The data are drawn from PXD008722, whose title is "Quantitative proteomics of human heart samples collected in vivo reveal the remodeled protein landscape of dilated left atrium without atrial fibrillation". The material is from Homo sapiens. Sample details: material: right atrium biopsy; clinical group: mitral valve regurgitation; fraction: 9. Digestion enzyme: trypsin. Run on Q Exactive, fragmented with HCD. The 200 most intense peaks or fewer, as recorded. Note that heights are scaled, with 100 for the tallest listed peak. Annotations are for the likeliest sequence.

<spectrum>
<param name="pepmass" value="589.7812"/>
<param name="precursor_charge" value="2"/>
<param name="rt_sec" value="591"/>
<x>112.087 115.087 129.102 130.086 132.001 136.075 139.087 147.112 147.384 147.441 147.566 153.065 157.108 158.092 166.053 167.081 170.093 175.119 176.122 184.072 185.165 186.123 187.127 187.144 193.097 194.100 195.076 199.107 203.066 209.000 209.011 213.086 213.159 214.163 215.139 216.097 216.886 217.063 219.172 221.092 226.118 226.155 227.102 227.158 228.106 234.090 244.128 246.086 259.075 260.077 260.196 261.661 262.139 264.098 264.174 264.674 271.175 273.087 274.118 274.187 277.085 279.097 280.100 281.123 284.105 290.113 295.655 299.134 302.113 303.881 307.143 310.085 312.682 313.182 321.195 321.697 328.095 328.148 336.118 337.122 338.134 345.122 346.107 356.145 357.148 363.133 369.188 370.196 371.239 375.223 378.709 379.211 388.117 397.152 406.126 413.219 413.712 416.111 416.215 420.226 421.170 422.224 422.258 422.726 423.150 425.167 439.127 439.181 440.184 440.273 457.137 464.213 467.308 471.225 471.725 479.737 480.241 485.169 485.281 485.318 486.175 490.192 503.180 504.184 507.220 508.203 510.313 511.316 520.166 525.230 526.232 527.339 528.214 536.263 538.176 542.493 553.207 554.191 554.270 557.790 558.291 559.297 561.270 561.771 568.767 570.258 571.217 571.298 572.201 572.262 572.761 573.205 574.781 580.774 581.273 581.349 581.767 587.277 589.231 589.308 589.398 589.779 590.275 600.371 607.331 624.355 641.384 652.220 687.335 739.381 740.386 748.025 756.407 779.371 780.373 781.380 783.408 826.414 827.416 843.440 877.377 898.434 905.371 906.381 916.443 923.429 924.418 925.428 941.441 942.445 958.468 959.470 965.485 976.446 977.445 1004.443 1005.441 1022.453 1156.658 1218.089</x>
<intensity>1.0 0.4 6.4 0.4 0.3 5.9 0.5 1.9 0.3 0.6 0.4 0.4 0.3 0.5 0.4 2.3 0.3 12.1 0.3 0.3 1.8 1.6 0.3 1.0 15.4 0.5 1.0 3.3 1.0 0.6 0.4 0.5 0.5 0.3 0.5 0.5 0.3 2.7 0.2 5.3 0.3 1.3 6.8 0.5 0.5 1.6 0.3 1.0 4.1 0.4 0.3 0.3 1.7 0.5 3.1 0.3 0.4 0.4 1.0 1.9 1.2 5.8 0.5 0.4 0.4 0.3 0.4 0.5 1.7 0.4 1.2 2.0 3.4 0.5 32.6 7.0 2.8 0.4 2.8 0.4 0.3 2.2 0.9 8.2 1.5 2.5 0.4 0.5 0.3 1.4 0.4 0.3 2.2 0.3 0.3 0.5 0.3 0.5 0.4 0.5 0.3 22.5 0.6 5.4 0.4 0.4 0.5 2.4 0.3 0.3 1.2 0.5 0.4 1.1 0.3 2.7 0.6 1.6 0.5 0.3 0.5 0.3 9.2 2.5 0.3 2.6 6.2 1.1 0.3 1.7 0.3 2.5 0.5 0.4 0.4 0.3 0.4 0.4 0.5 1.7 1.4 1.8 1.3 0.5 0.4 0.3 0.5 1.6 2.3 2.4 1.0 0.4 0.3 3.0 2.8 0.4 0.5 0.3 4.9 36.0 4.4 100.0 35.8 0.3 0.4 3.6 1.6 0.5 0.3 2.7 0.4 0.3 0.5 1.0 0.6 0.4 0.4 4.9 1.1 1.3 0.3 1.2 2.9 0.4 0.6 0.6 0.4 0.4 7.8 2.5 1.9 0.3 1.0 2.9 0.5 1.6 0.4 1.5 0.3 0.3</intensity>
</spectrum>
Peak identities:
- imm. R-NH3, 112.087
- imm. Y, 136.075
- y1-H2O, 157.108
- y1-NH3, 158.092
- y1, 175.119
- y1 isotope, 176.122
- a2, 193.097
- a2 isotope, 194.100
- internal-DS, 203.066
- b2, 221.092
- y2, 274.187
- internal-YD, 279.097
- internal-YD isotope, 280.100
- y5-NH3²⁺, 312.682
- y5-NH3²⁺ isotope, 313.182
- y5²⁺, 321.195
- y5²⁺ isotope, 321.697
- b3, 336.118
- b3 isotope, 337.122
- y6-NH3²⁺, 370.196
- y6²⁺, 378.709
- y6²⁺ isotope, 379.211
- y7-H2O²⁺, 413.219
- y7-NH3²⁺, 413.712
- y7²⁺, 422.224
- y7²⁺ isotope, 422.726
- b4, 423.150
- y8-NH3²⁺, 471.225
- y8-NH3²⁺ isotope, 471.725
- y8²⁺, 479.737
- y8²⁺ isotope, 480.241
- y4-NH3, 510.313
- y4-NH3 isotope, 511.316
- b5-H2O, 520.166
- y4, 527.339
- b5, 538.176
- y9²⁺, 561.270
- y9²⁺ isotope, 561.771
- precursor-H2O²⁺, 580.774
- precursor-H2O²⁺ isotope, 581.273
- precursor²⁺, 589.779
- precursor²⁺ isotope, 590.275
- y5-NH3, 624.355
- y5, 641.384
- b6, 652.220
- y6-NH3, 739.381
- y6-NH3 isotope, 740.386
- y6, 756.407
- y7-NH3, 826.414
- y7-NH3 isotope, 827.416
- y7, 843.440
- a8, 877.377
- b8, 905.371
- b8 isotope, 906.381
- y8-NH3, 941.441
- y8-NH3 isotope, 942.445
- y8, 958.468
- y8 isotope, 959.470
- a9, 976.446
- a9 isotope, 977.445
- b9, 1004.443
- b9 isotope, 1005.441
Sequences that fit:
1) GYDSDNPRVR: 99%
Modified residues: none
Chemical formula: C48H75N17O18
Calculated mass: 1177.5476 Da
Mass error: +0.2 ppm
Share of listed intensity explained: 63%
Bonds covered: 8 of 9
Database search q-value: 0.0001
Measured neutral mass: 1177.548 Da